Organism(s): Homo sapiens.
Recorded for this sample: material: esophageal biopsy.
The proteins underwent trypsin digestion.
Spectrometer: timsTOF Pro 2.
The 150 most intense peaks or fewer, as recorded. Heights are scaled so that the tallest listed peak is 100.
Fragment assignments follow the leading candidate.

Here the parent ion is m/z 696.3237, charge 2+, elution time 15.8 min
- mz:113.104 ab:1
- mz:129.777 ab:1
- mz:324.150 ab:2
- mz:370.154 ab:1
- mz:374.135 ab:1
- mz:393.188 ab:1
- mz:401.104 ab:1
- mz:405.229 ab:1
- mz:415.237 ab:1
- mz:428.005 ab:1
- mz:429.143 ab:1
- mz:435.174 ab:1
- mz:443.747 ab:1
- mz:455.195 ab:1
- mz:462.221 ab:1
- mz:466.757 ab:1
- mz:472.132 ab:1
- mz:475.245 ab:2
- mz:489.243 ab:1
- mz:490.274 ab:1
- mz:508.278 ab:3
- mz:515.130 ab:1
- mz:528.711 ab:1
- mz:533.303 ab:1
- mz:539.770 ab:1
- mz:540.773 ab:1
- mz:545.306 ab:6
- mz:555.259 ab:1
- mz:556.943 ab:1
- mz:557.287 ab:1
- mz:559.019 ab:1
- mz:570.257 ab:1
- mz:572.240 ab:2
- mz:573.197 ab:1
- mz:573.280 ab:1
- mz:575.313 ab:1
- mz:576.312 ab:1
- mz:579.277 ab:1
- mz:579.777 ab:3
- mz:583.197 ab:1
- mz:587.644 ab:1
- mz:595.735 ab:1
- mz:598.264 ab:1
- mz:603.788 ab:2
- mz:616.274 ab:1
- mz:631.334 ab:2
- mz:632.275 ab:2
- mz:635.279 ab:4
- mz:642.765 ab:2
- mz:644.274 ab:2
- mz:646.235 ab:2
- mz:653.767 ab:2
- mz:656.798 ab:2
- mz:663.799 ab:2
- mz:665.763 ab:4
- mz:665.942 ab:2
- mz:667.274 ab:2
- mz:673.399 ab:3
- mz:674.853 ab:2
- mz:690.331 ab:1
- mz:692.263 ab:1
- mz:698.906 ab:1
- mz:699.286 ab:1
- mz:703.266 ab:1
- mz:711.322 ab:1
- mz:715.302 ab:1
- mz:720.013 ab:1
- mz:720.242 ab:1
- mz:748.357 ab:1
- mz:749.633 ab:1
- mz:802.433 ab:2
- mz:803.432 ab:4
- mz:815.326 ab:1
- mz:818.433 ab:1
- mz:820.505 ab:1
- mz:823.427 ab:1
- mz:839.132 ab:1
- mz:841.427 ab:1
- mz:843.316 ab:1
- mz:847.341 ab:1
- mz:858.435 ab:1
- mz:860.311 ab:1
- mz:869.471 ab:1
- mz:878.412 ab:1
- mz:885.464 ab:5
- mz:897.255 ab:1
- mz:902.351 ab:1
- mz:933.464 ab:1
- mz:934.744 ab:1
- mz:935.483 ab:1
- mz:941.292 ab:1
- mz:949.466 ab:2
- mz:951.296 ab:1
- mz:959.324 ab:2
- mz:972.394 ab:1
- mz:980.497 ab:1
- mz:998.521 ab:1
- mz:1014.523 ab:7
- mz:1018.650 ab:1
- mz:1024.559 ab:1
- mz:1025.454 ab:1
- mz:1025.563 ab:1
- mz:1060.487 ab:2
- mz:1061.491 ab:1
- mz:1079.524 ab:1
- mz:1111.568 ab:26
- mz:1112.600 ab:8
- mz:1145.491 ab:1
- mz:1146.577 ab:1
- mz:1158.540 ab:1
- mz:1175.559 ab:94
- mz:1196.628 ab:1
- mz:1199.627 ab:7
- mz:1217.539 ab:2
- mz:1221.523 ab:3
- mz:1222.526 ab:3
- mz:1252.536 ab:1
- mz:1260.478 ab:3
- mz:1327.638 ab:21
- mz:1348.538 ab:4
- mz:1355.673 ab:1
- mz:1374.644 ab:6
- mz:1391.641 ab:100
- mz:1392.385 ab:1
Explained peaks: 475.245 (y7++), 539.770 (y8++), 545.306 (y4), 579.277 (y9-H2O++), 579.777 (y9-NH3++), 673.399 (y5), 802.433 (y6), 847.341 (b7), 949.466 (y7), 1014.523 (y8-CH4SO), 1158.540 (y9-NH3), 1175.559 (y9), 1217.539 (b10), 1391.641 (precursor)
Candidate: TDPEM[Oxidation]EKELQR, 99%
Modifications: oxidation on M5
Formula: C56H94N16O23S
Error: -5.0 ppm
Explained intensity: 54%
Cleavages seen: 7 of 10
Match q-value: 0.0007
From protein: Periplakin (PPL, O60437)
Stretches of unproven order: T1-D2, E8-Q10